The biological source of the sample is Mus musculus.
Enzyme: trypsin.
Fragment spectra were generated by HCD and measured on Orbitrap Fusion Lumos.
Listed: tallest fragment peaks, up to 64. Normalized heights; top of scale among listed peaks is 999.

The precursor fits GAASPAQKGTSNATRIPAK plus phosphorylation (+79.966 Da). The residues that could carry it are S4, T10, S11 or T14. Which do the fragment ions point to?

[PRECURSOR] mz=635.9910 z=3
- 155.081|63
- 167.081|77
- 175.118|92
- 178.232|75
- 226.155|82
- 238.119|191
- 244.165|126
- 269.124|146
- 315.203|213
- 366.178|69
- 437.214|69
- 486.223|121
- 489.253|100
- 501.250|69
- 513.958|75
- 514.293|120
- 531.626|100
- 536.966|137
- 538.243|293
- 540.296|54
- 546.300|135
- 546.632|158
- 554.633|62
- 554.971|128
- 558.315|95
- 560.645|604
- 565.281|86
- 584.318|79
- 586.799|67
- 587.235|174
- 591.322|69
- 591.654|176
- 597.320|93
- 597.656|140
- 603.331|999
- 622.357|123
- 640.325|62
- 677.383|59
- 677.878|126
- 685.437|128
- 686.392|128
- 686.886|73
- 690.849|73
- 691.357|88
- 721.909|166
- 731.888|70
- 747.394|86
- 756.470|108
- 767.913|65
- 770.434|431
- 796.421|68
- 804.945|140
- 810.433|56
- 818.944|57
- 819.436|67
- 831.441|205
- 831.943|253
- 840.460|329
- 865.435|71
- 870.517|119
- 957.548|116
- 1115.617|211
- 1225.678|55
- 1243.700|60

Assigned site S4: GAAS(+79.97)PAQKGTSNATRIPAK. The observation of y14^2 at 721.909, y15^2 at 770.434 and y11 at 1115.617 is consistent with S4 and inconsistent with T10. S4 fits y14^2 at 721.909, y15^2 at 770.434 and y11 at 1115.617; the alternative, S11, fails to. S4 accounts for y14^2 at 721.909, y15^2 at 770.434 and y11 at 1115.617, which T14 cannot do.

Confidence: secure, 98%
Fragment annotation: 269.124 (b4-98) | 315.203 (y3) | 366.178 (b5-98) | 437.214 (b6-98) | 558.315 (y11^2) | 603.331 (prec-98^3) | 622.357 (y12^2) | 677.383 (y13-18^2) | 677.878 (y13-17^2) | 685.437 (y6) | 686.392 (y13^2) | 690.849 (b15-98^2) | 721.909 (y14^2) | 747.394 (b16-98^2) | 756.470 (y7) | 770.434 (y15^2) | 804.945 (y16-98^2) | 831.441 (b18-98^2) | 831.943 (b18-98^2 M+1) | 840.460 (y17-98^2) | 870.517 (y8) | 957.548 (y9) | 1115.617 (y11) | 1243.700 (y12)